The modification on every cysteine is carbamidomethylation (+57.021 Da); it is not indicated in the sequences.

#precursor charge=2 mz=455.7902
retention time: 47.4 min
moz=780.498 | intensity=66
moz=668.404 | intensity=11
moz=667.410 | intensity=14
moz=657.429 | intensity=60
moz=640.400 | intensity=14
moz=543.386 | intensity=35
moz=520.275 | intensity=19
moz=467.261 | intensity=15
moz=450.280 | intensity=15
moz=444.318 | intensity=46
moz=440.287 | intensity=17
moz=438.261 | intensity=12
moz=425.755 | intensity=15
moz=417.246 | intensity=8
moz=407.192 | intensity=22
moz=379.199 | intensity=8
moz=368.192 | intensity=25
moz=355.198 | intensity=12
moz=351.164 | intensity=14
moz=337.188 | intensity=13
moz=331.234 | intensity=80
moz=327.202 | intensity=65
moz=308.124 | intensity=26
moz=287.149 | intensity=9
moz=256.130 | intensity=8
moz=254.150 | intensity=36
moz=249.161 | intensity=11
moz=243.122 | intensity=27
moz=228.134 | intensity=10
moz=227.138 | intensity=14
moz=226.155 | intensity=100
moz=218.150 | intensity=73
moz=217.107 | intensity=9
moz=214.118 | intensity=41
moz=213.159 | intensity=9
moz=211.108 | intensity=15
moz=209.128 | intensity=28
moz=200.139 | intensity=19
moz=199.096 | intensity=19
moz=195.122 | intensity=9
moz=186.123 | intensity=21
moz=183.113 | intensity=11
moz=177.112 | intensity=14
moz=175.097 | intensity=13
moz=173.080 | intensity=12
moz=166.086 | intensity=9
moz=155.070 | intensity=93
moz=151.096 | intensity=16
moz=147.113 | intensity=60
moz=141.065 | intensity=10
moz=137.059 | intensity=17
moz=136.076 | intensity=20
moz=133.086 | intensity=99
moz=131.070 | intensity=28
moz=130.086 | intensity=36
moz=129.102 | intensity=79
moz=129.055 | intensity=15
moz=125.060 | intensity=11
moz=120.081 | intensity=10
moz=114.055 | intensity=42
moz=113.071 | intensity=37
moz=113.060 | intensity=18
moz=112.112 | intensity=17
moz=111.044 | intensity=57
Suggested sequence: [+26.0157]-NLNVILAK
Confidence: very likely
Mods: an acetaldehyde adduct on the N-terminus | Explained intensity: 46% | Protein match: Alpha-2-macroglobulin receptor-associated protein (LRPAP1, P30533)
Fragment assignments: 226.155 -> a2, 331.234 -> y3, 129.102 -> y1-H2O, 218.150 -> y2, 327.202 -> int(LNV), 657.429 -> y6, 147.113 -> y1, 444.318 -> y4, 113.071 -> a1, 254.150 -> b2, 130.086 -> y1-NH3, 543.386 -> y5, 368.192 -> b3, 200.139 -> y2-H2O, 440.287 -> int(LNVI), 467.261 -> b4, 351.164 -> b3-NH3, 640.400 -> y6-NH3, 141.065 -> b1

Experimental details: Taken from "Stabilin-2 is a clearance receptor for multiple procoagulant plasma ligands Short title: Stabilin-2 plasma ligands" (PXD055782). This sample is of Homo sapiens origin. Streptavidin bead pull-down of biotinylated proteins, on-bead DTT reduction, chloroacetamide alkylation, trypsin digestion, C18 desalting; nano-LC on 50 cm PepMap C18, 180 min gradient, Q Exactive HF data-dependent MS/MS. Experimental condition: material: cultured cells incubated with human plasma; treatment: human plasma and biotin (TurboID proximity labeling); extract: streptavidin pull-down of biotinylated proteins. Digestion protease: trypsin. Acquired with HCD fragmentation.